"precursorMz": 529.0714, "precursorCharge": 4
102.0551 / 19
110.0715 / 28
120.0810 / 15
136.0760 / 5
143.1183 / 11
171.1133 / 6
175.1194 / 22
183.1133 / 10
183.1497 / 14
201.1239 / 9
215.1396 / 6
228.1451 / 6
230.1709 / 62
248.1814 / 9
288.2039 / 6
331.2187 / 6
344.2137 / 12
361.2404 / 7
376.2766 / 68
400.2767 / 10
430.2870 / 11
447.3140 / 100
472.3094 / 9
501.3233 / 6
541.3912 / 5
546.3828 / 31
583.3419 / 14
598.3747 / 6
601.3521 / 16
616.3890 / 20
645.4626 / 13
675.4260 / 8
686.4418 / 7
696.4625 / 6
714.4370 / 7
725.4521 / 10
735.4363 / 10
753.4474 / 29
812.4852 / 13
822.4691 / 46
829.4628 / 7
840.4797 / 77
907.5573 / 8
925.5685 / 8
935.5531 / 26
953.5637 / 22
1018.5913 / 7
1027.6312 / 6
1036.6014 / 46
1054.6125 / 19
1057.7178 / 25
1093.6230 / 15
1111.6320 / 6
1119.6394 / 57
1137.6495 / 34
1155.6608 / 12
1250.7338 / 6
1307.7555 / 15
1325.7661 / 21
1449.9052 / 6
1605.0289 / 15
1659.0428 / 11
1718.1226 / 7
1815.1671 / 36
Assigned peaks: y2 at 447.3140; b6 at 840.4797; y1 at 376.2766; whole tag at 230.1709; b8-18 at 1036.6014; b6-18 at 822.4691; b9-18 at 1137.6495; y3 at 546.3828; b5 at 753.4474; H immonium at 110.0715; b7-18 at 935.5531; b7 at 953.5637; b11 at 1325.7661; b4 at 616.3890; E immonium at 102.0551; b8 at 1054.6125; b11-18 at 1307.7555; a6 at 812.4852; b9 at 1155.6608; b2 at 430.2870; int. LG-28 at 143.1183; b5-18 at 735.4363; a5 at 725.4521; int. SL-18 at 183.1133; int. SL at 201.1239; a7 at 925.5685; y4 at 675.4260; b4-18 at 598.3747; b10-18 at 1250.7338; b1 at 331.2187; int. LG at 171.1133; int. LT at 215.1396
Match: (tmt)-TVVSHSLTTLGLEVAK(tmt)
P(correct): 99%
Also possible: -
Mods: a TMT 6/10/11-plex tag on the N-terminus and a TMT 6/10/11-plex tag on K16; Chemical formula: C89[13C]8H167N21[15N]2O28; Calculated monoisotopic mass: 2112.2560 Da; Intensity explained: 67%; Bonds covered: 13 of 15; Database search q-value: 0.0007; Protein's organism: Homo sapiens; Residues the ladder does not order: V3-S4, L10-G11

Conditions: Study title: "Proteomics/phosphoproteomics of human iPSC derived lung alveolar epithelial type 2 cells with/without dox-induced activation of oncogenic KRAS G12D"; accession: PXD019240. Species: Homo sapiens. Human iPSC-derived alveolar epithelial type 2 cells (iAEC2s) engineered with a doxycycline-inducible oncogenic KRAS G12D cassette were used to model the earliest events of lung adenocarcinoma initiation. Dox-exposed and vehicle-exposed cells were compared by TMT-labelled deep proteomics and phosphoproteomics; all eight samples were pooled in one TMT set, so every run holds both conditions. Digestion of the proteins employed trypsin. Instrument for these spectra: Q Exactive HF-X. The software merged each recognised isotope cluster into one peak at charge 1.